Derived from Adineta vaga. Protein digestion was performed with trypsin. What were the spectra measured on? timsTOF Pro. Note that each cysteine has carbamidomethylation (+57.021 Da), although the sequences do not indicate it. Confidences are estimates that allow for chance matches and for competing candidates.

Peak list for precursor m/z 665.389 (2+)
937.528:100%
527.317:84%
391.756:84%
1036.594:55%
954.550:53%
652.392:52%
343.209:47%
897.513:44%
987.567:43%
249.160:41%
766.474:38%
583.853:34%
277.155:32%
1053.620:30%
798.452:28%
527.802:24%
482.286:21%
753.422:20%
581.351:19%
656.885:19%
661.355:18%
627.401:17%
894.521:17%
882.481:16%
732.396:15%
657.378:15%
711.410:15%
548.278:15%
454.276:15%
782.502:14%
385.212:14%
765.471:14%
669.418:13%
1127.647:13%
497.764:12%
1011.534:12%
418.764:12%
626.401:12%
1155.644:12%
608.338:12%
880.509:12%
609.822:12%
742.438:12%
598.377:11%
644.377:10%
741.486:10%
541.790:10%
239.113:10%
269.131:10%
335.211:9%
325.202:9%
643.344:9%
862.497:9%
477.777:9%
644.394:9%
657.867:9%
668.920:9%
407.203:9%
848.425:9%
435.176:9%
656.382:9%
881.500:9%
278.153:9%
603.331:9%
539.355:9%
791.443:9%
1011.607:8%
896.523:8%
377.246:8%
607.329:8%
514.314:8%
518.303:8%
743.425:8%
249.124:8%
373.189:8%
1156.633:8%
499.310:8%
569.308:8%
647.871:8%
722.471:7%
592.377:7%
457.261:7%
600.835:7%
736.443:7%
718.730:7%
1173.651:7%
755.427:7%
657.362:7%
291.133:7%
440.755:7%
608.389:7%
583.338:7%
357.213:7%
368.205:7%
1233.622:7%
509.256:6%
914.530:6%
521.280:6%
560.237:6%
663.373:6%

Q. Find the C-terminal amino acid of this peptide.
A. Arginine (R)

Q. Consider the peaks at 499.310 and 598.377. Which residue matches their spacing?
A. Taking the difference yields 99.067, in agreement with valine (V), residue mass 99.068.

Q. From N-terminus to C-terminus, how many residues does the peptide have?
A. It has 12 residues.

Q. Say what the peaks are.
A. {"343.21": "y3 +PAR", "499.31": "y4 +R", "598.38": "y5 +V", "669.42": "y6 +A", "335.21": "y6^2", "782.50": "y7 +L", "391.76": "y7^2", "897.51": "y8 +D", "954.55": "y9 +G", "477.78": "y9^2", "1053.62": "y10 +V", "527.32": "y10^2", "583.85": "y11^2 +L", "277.16": "b2 +YL", "548.28": "b5 +VGD", "661.36": "b6 +L", "732.40": "b7 +A", "987.57": "b9 +VR", "1155.64": "b11 +PA", "482.29": "y4-17", "581.35": "y5-17", "652.39": "y6-17", "765.47": "y7-17", "880.51": "y8-17", "440.76": "y8-17^2", "937.53": "y9-17", "1036.59": "y10-17", "518.30": "y10-18^2", "643.34": "b6-18", "249.16": "a2", "656.38": "precursor-18^2", "656.89": "precursor-17^2"}

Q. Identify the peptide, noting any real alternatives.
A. YLVGDLAVRPAR [very strong]

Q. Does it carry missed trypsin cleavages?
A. No missed cleavages.

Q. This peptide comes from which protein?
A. FAD dependent oxidoreductase domain-containing protein (EDS130_LOCUS23343, A0A813RA09, Adineta ricciae), residues 206 to 217 (other genes whose proteins hold it: 2).

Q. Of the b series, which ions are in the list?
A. b2, b5, b6, b7, b9 and b11.